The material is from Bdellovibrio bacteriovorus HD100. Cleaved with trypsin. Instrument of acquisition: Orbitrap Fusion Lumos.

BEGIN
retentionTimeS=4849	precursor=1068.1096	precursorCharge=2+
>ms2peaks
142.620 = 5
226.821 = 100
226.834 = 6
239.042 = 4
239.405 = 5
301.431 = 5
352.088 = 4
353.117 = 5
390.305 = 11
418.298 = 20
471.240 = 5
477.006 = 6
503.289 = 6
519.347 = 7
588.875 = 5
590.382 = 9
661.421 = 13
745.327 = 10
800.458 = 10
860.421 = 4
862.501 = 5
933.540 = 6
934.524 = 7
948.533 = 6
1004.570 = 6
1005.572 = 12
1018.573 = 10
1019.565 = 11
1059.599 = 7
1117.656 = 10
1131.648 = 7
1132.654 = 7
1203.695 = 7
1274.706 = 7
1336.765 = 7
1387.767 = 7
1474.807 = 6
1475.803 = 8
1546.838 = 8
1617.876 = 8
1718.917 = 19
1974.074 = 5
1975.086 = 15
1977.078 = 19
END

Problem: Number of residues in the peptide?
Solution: 19 amino acid residues.

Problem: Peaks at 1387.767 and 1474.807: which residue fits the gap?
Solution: Delta = 87.040; match: serine (S) (residue mass 87.032).

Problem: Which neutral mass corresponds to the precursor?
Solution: Multiplying (m/z − 1.00728) by 2 gives a neutral mass of 2134.205 Da.

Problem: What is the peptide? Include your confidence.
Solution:
1. [TMTpro]-LTAASNAAIAFPVTTVAGR	99%

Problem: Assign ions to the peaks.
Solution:
- a1, 390.305
- b1, 418.298
- y5, 503.289
- b2, 519.347
- b3, 590.382
- b4, 661.421
- y8, 800.458
- b6, 862.501
- b7, 933.540
- b8, 1004.570
- y10, 1018.573
- parent-NH3^2, 1059.599
- b9, 1117.656
- y11, 1131.648
- y11+i, 1132.654
- y14, 1387.767
- y15, 1474.807
- y15+i, 1475.803

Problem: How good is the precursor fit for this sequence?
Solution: m/z calculated: 1068.1108. Resulting error: -1.1 ppm.

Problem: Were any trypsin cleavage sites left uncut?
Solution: No, none.

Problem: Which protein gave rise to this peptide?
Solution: Cell wall surface anchor family protein (Bd3266, Q6MIA1), residues 450 to 468 (other genes whose proteins hold it: 2).